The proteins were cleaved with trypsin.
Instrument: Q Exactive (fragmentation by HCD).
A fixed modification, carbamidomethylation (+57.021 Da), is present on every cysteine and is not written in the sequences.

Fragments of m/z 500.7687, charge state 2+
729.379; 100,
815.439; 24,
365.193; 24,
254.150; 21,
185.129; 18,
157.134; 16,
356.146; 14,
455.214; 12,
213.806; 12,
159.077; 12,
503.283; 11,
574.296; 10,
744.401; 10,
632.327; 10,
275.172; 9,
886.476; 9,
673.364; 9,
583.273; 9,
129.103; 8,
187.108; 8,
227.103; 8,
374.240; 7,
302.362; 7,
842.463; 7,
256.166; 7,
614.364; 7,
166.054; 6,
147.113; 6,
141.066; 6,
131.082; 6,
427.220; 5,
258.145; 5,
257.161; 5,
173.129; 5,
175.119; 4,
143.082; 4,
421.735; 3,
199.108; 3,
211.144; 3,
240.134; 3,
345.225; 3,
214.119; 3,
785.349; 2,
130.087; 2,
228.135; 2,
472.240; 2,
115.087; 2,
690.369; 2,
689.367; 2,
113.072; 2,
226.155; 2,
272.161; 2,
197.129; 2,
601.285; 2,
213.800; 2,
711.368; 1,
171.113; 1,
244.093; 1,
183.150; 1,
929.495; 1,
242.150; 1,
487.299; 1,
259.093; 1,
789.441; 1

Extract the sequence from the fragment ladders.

The 2+ precursor at m/z 500.7687 corresponds to a neutral mass of 999.523 Da.

y series read C-terminus first; origin at water plus a proton (19.018):
y1 147.113: +128.095 = K
y2 275.172: +128.059 = Q
y3 374.240: +99.068 = V
y4 503.283: +129.043 = E
y5 632.327: +129.044 = E
y6 729.379: +97.052 = P
y7 842.463: +113.084 = L/I
y8 929.495: +87.032 = S
What remains between the final y ion and the whole peptide (MH+)? 71.04 = A

b-ion ladder, read starting at the N-terminus, from a single proton (1.007):
b2 159.077: +158.070 = a gap (could be A + S, or G + T, in either order)
b3 272.161: +113.084 = L/I

We match the spectrum to ASLPEEVQK, calculated mass 999.524 Da. The steps do not tell L from I, so the letters chosen there are not shown by the ladders.

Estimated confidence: almost certain
What each peak is: y(1)-18 (129.103); y(1)-17 (130.087); a(2) (131.082); b(2)-18 (141.066); y(1) (147.113); b(2) (159.077); internal-LP-28 (183.150); internal-PE-28 (199.108); internal-LP (211.144); internal-PE (227.103); internal-VQ (228.135); b(3)-18 (254.150); y(2)-18 (257.161); y(2)-17 (258.145); internal-EE (259.093); b(3) (272.161); y(2) (275.172); internal-PEE (356.146); y(6)^2 (365.193); y(3) (374.240); y(7)^2 (421.735); internal-SLPE (427.220); internal-PEEV (455.214); y(4) (503.283); internal-PEEVQ (583.273); y(5) (632.327); y(6)-18 (711.368); y(6) (729.379); y(7) (842.463); y(8) (929.495)